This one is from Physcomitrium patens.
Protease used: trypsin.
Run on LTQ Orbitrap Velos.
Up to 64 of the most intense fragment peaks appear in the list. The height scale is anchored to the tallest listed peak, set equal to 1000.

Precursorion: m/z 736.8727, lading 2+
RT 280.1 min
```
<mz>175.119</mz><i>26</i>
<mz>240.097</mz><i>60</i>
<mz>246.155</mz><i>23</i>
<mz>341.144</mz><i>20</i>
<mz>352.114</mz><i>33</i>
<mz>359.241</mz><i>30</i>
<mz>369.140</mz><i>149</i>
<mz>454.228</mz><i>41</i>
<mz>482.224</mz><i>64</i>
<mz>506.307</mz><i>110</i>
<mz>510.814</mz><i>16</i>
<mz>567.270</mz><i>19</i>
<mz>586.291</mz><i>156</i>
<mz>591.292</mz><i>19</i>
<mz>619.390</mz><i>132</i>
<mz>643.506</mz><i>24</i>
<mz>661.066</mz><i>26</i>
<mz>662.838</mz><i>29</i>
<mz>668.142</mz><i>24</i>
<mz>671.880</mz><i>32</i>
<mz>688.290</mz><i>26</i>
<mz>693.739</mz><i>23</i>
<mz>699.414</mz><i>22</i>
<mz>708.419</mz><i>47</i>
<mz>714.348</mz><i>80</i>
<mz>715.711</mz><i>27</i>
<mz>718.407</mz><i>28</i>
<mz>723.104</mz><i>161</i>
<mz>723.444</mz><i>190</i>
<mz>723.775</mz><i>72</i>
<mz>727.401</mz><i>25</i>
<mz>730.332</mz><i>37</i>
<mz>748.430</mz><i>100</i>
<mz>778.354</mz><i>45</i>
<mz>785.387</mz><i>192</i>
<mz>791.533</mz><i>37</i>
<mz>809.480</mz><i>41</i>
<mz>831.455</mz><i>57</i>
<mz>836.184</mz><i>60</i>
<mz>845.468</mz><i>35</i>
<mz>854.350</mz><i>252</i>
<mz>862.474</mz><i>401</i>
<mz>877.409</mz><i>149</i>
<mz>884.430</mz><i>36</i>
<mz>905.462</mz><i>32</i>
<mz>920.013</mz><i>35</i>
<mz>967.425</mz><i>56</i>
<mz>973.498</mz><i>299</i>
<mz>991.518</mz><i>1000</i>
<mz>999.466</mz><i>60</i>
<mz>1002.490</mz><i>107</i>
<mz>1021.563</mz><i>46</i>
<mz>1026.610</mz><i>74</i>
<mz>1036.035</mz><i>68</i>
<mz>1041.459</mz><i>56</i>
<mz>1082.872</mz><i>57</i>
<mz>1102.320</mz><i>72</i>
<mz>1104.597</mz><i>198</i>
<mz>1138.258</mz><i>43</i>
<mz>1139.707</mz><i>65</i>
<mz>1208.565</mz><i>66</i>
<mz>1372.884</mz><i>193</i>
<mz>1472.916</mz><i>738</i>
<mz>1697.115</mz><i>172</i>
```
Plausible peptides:
  (pyro)-QQEIENEIFLAR: 0.99
PTMs: cyclisation to pyroglutamate on the N-terminus | Theoretical neutral mass: 1471.7307 Da | Precursor mass error: +0.1 ppm | Protein's organism: Physcomitrium patens | Observed mass: 1471.731 Da | Order not fixed by the main ion series: Q1-Q2
Ion assignments:
```
<mz>175.119</mz><i>26</i> (y1)
<mz>240.097</mz><i>60</i> (b2)
<mz>246.155</mz><i>23</i> (y2)
<mz>341.144</mz><i>20</i> (a3)
<mz>352.114</mz><i>33</i> (b3-NH3)
<mz>359.241</mz><i>30</i> (y3)
<mz>369.140</mz><i>149</i> (b3)
<mz>454.228</mz><i>41</i> (a4)
<mz>482.224</mz><i>64</i> (b4)
<mz>506.307</mz><i>110</i> (y4)
<mz>510.814</mz><i>16</i> (?)
<mz>567.270</mz><i>19</i> (?)
<mz>586.291</mz><i>156</i> (?)
<mz>591.292</mz><i>19</i> (?)
<mz>619.390</mz><i>132</i> (y5)
<mz>643.506</mz><i>24</i> (?)
<mz>661.066</mz><i>26</i> (?)
<mz>662.838</mz><i>29</i> (?)
<mz>668.142</mz><i>24</i> (?)
<mz>671.880</mz><i>32</i> (?)
<mz>688.290</mz><i>26</i> (?)
<mz>693.739</mz><i>23</i> (?)
<mz>699.414</mz><i>22</i> (?)
<mz>708.419</mz><i>47</i> (?)
<mz>714.348</mz><i>80</i> (?)
<mz>715.711</mz><i>27</i> (?)
<mz>718.407</mz><i>28</i> (?)
<mz>723.104</mz><i>161</i> (?)
<mz>723.444</mz><i>190</i> (?)
<mz>723.775</mz><i>72</i> (?)
<mz>727.401</mz><i>25</i> (?)
<mz>730.332</mz><i>37</i> (?)
<mz>748.430</mz><i>100</i> (y6)
<mz>778.354</mz><i>45</i> (?)
<mz>785.387</mz><i>192</i> (?)
<mz>791.533</mz><i>37</i> (?)
<mz>809.480</mz><i>41</i> (?)
<mz>831.455</mz><i>57</i> (?)
<mz>836.184</mz><i>60</i> (?)
<mz>845.468</mz><i>35</i> (?)
<mz>854.350</mz><i>252</i> (b7)
<mz>862.474</mz><i>401</i> (y7)
<mz>877.409</mz><i>149</i> (?)
<mz>884.430</mz><i>36</i> (?)
<mz>905.462</mz><i>32</i> (?)
<mz>920.013</mz><i>35</i> (?)
<mz>967.425</mz><i>56</i> (b8)
<mz>973.498</mz><i>299</i> (y8-H2O)
<mz>991.518</mz><i>1000</i> (y8)
<mz>999.466</mz><i>60</i> (?)
<mz>1002.490</mz><i>107</i> (?)
<mz>1021.563</mz><i>46</i> (?)
<mz>1026.610</mz><i>74</i> (?)
<mz>1036.035</mz><i>68</i> (?)
<mz>1041.459</mz><i>56</i> (?)
<mz>1082.872</mz><i>57</i> (?)
<mz>1102.320</mz><i>72</i> (?)
<mz>1104.597</mz><i>198</i> (y9)
<mz>1138.258</mz><i>43</i> (?)
<mz>1139.707</mz><i>65</i> (?)
<mz>1208.565</mz><i>66</i> (?)
<mz>1372.884</mz><i>193</i> (?)
<mz>1472.916</mz><i>738</i> (?)
<mz>1697.115</mz><i>172</i> (?)
```
Probable co-eluting peptide: M(ox)LVGM(ox)VDVIFADVAQPDQAR (3+), giving y5 586.291, y6 714.348, y7 785.387, b8 877.409